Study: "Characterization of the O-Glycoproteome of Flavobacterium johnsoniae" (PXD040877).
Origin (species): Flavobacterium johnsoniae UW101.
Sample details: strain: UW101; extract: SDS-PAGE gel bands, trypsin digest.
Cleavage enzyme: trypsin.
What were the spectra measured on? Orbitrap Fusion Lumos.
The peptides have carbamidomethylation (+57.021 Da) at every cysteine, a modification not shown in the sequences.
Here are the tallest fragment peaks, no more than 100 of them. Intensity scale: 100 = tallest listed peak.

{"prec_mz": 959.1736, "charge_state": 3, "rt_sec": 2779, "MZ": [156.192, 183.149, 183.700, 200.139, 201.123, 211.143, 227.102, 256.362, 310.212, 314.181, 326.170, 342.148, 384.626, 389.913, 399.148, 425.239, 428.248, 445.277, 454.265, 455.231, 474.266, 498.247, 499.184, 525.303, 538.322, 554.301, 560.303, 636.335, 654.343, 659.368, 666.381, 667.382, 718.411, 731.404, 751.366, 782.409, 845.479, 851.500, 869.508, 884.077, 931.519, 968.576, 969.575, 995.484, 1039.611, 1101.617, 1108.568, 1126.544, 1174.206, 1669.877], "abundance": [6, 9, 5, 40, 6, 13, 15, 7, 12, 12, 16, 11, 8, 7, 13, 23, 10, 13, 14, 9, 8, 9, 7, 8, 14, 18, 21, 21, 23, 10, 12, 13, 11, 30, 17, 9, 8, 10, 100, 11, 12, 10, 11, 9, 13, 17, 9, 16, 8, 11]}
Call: EAKPEVPPM[Oxidation]LVLDENGTAVPLVDLQGK
How sure: 90%
Chemical formula: C127H211N31O42S
Precursor error: -2.0 ppm
Observed mass: 2874.499 Da
Order not shown by the fragments: E1-V6, P7-M9, V11-T17, P20-L21, L24-K27
Interpreted peaks: 310.212 int VPL, 314.181 y(3)-H2O, 326.170 int PEV, 342.148 int PPM[Oxidation], 425.239 int PLVD, 428.248 y(4)-NH3, 445.277 y(4), 454.265 int KPEV, 455.231 int PPM[Oxidation]L, 498.247 b(9) 2+, 538.322 int PLVDL, 554.301 int PPM[Oxidation]LV, 560.303 y(5), 636.335 b(6)-H2O, 654.343 b(6), 659.368 y(6), 666.381 int PLVDLQ, 667.382 int PPM[Oxidation]LVL, 851.500 y(8)-H2O, 869.508 y(8), 968.576 y(9), 969.575 y(9) iso1, 995.484 b(9), 1039.611 y(10), 1108.568 b(10)